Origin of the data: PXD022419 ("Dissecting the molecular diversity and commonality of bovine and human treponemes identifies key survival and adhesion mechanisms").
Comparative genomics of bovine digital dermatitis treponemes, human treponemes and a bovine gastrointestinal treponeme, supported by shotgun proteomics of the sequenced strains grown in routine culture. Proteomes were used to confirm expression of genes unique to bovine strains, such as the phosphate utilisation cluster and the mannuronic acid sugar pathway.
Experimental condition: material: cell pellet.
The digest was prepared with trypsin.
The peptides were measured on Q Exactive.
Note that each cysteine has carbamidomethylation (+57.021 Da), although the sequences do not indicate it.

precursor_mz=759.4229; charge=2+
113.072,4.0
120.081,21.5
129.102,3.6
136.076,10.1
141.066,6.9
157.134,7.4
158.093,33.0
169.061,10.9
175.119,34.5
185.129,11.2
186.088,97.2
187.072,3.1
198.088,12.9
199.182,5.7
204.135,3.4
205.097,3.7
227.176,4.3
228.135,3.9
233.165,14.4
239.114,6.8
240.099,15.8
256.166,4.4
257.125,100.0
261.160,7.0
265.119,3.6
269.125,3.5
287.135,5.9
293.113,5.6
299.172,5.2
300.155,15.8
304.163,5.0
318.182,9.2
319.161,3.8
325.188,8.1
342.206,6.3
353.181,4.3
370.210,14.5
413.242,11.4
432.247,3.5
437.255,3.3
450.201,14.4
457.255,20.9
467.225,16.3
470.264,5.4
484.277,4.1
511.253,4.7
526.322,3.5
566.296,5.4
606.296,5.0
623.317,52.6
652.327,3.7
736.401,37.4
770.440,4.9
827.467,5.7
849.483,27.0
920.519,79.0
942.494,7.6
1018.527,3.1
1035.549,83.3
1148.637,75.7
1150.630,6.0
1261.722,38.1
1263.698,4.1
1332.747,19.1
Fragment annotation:
ion	m/z
y1	175.12
y2	304.16
y3	467.23
y4	566.30
y5	623.32
y6	736.40
y7	849.48
y8	920.52
y9	1035.55
y10	1148.64
y11	1261.72
y12	1332.75
b2	186.09
b3	257.13
b4	370.21
y2-NH3	287.14
y3-NH3	450.20
y5-NH3	606.30
y9-NH3	1018.53
b2-NH3	169.06
b3-H2O	239.11
b3-NH3	240.10
b4-NH3	353.18
b7-NH3	652.33
a2	158.09
internal AL-CO	157.13
internal AL	185.13
internal DA	187.07
internal LL-CO	199.18
internal LL	227.18
internal AAL	256.17
internal YE-CO	265.12
internal YE	293.11
internal LDA	300.16
internal LLD	342.21
internal ALLD	413.24
Imm-Y	136.08
First choice: NAALLDALIGVYER - near certain, 99%
Calculated mass: 1516.8249 Da; Precursor error: +4.2 ppm; Matched intensity: 83%; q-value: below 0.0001; Stretches of unproven order: N1-A2